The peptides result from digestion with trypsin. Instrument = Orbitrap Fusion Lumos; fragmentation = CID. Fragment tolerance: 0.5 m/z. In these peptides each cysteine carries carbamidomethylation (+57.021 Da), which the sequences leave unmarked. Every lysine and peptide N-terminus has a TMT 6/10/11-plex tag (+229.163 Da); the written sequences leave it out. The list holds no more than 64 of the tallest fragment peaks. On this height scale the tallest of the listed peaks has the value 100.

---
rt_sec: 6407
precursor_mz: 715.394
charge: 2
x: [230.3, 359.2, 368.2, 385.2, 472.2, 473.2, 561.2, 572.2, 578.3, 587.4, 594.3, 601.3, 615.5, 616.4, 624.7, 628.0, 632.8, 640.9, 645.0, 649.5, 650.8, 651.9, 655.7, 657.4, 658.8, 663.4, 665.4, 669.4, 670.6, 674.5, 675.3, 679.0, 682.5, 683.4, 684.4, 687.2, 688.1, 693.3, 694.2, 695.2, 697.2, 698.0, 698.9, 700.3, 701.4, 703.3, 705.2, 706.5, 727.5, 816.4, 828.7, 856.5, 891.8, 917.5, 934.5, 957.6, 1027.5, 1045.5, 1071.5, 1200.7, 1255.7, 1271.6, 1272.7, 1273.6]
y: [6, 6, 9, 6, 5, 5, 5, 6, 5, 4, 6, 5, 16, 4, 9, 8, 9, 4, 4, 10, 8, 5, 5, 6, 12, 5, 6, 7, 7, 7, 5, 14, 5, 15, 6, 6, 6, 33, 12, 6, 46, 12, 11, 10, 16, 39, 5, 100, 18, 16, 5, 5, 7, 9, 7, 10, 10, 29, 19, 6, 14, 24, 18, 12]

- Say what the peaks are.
  385.2 (y3 +PLR) | 727.5 (y6 +LTQ) | 856.5 (y7 +E) | 957.6 (y8 +T) | 1071.5 (y9 +N) | 359.2 (b1 +E) | 473.2 (b2 +N) | 703.3 (b4 +TE) | 816.4 (b5 +L) | 917.5 (b6 +T) | 1045.5 (b7 +Q) | 1255.7 (b9 +PL) | 368.2 (y3-NH3) | 1027.5 (b7-H2O) | 706.5 (p-H2O++)

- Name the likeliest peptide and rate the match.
  ENTELTQPLR (confident)

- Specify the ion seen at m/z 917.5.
  What appears at m/z 917.5 is b6, namely the first 6 residues (ENTELT), charge 1+.

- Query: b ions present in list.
  b1, b2, b4, b5, b6, b7 and b9.